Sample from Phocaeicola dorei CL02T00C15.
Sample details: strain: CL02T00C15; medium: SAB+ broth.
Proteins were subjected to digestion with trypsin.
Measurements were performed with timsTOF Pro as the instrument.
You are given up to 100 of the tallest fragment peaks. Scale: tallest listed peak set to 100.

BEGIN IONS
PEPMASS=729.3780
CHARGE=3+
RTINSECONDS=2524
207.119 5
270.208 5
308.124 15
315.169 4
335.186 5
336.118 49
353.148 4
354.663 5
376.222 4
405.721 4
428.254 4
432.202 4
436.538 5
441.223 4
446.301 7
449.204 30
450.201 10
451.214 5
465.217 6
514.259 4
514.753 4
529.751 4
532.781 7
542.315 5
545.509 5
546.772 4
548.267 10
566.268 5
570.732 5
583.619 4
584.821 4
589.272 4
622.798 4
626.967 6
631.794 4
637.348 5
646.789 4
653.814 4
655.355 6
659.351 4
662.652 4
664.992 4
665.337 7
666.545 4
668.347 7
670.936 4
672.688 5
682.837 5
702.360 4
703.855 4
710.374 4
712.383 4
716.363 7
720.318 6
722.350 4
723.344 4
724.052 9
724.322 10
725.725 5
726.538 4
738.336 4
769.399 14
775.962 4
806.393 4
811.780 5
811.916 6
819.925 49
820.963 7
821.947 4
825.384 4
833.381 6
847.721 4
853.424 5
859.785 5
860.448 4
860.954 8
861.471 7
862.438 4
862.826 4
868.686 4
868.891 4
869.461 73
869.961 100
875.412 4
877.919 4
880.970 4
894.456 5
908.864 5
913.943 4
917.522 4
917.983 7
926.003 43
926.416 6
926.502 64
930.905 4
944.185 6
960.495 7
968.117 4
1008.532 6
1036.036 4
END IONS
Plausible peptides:
1. DGYIVTNNHVIDNADVISVK [90%]
PTMs: none
Molecular formula: C95H152N26O33
Theoretical neutral mass: 2185.1015 Da
Explained intensity: 56%
Bond coverage: 9 of 19
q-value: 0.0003
Neutral mass: 2185.112 Da
Order taken from the database: G2-Y3, H9-I11, D12-V16, I17-K20
Fragment matches: a3 = 308.124; b3 = 336.118; YIV internal = 376.222; y4 = 446.301; b4 = 449.204; NNHV internal = 465.217; b5 = 548.267; y12 2+ = 655.355; y13-NH3 2+ = 703.855; y13 2+ = 712.383; y14 2+ = 769.399; y15 2+ = 819.925; y16-H2O 2+ = 860.448; y16-NH3 2+ = 860.954; y16 2+ = 869.461; y16 2+ 13C = 869.961; y17 2+ = 926.003; y17 2+ 13C = 926.502; y9 = 960.495; y19 2+ = 1036.036